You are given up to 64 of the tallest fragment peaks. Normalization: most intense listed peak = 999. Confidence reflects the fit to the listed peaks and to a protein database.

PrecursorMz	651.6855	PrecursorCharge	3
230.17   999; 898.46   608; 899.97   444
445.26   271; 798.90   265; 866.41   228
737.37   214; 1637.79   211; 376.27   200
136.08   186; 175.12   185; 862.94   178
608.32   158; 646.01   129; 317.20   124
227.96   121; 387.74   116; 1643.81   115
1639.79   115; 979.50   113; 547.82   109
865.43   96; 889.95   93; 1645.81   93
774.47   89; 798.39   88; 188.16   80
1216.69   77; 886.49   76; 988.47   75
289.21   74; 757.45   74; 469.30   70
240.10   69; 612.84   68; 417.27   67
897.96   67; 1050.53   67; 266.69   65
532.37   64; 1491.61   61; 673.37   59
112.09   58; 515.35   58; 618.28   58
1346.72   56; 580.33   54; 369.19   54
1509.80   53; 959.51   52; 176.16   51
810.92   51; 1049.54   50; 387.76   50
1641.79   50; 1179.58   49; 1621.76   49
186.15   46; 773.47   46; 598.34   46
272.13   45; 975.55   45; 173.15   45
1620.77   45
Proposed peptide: (+229.16)-SQYEQ(+0.98)LAEQNRK(+229.16)
Assignment confidence: near certain, 98%
Monoisotopic mass: 1952.0369 Da | Explained intensity: 47% | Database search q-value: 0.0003 | Measured neutral mass: 1952.035 Da
Labelled peaks: immonium R-NH3 at 112.09; immonium Y at 136.08; whole tag at 230.17; y2^2+ at 266.69; a1 at 289.21; b1 at 317.20; y1 at 376.27; y4^2+ at 387.74; a2 at 417.27; b2 at 445.26; y2-NH3 at 515.35; y2 at 532.37; a3 at 580.33; b3 at 608.32; parent-NH3^3+ at 646.01; y9^2+ at 673.37; b4 at 737.37; y4-NH3 at 757.45; y4 at 774.47; b5 at 866.41; y5-NH3 at 886.49; b6 at 979.50; b7 at 1050.53; b8 at 1179.58; y8 at 1216.69

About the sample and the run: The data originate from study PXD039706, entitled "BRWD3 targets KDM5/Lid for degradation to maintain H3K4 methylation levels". Sample source (organism): Drosophila melanogaster. Experimental condition: material: embryos; time: 18-24 h after egg laying; extract: anti-HA immunoprecipitation; mixed conditions: BRWD3-HA IP and Oregon-R control IP, 3 replicates each. Protease used: trypsin. Mass spectrometer: Orbitrap Fusion. Fragmentation method: HCD.